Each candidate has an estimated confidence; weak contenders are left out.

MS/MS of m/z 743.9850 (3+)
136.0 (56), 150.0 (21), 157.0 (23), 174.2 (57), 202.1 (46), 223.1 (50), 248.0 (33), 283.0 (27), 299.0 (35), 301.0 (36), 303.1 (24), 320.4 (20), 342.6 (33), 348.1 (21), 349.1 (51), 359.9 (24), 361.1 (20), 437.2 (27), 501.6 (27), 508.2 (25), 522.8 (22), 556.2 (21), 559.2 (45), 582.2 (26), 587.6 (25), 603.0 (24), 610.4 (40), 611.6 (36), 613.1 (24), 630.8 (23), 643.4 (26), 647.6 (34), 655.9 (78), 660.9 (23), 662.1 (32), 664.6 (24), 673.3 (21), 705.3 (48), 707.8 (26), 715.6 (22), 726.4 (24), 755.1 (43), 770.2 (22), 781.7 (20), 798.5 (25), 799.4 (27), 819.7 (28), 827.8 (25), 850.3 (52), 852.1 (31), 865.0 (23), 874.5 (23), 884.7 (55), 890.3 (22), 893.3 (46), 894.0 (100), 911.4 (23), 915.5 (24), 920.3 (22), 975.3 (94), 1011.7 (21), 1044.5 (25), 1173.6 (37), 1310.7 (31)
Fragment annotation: 248.0 = y2, 349.1 = y3, 874.5 = y7, 1044.5 = y9, 522.8 = y9++, 1173.6 = y10, 587.6 = y10++, 1310.7 = y11, 655.9 = y11++, 705.3 = y12++, 755.1 = y13++, 798.5 = y14++, 850.3 = y15++, 893.3 = y16++, 202.1 = b2, 920.3 = b8
Best candidate: NSY[Phospho]SCSVVHEGLHNHHTTK
Reliability: likely
Competing matches: NSYS[Phospho]CSVVHEGLHNHHTTK (unlikely)

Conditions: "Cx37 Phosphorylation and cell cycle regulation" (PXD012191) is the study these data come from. Sampled organism(s): Mus musculus. The sample: strain: iRin37-WT (rat insulinoma cell line); material: cells, immunoprecipitated Cx37 gel band; genotype: doxycycline-inducible wild type Cx37; time: 24 h doxycycline induction; extract: Cx37 immunoprecipitation, in-gel trypsin digest. Tandem mass spectra were obtained on Orbitrap Fusion Lumos. Fragment tolerance: 0.5 m/z.